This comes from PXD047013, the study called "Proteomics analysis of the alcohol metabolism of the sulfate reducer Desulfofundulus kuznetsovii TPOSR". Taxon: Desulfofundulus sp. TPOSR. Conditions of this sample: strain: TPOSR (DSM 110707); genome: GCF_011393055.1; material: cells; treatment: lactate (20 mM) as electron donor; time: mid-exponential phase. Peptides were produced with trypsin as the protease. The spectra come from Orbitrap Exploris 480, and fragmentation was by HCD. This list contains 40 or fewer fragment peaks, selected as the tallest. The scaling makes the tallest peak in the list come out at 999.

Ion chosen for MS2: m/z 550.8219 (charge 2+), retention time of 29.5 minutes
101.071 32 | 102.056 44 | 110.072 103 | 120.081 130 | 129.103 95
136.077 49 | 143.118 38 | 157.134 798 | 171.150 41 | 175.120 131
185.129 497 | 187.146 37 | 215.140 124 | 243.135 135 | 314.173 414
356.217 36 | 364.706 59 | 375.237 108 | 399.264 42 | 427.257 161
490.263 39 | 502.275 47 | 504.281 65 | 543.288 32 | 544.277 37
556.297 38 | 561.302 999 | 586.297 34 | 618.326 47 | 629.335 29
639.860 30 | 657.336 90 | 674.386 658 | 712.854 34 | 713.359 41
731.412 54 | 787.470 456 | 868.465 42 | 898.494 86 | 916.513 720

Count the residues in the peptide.
A total of 10 residues.

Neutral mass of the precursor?
The value is 1099.629 Da, the product of (m/z − 1.00728) and 2.

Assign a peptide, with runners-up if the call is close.
AIELIGESLR
How sure: 0.99

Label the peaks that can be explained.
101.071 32 ? | 102.056 44 imm. E | 110.072 103 ? | 120.081 130 ? | 129.103 95 ?
136.077 49 ? | 143.118 38 ? | 157.134 798 a2 | 171.150 41 ? | 175.120 131 y1
185.129 497 b2 | 187.146 37 ? | 215.140 124 int(IE-CO) | 243.135 135 int(IE) | 314.173 414 b3
356.217 36 int(IEL) | 364.706 59 ? | 375.237 108 y3 | 399.264 42 a4 | 427.257 161 b4
490.263 39 ? | 502.275 47 ? | 504.281 65 y4 | 543.288 32 y5-H2O | 544.277 37 y5-NH3
556.297 38 ? | 561.302 999 y5 | 586.297 34 ? | 618.326 47 ? | 629.335 29 ?
639.860 30 ? | 657.336 90 ? | 674.386 658 y6 | 712.854 34 ? | 713.359 41 ?
731.412 54 ? | 787.470 456 y7 | 868.465 42 ? | 898.494 86 ? | 916.513 720 y8

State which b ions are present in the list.
b2, b3 and b4.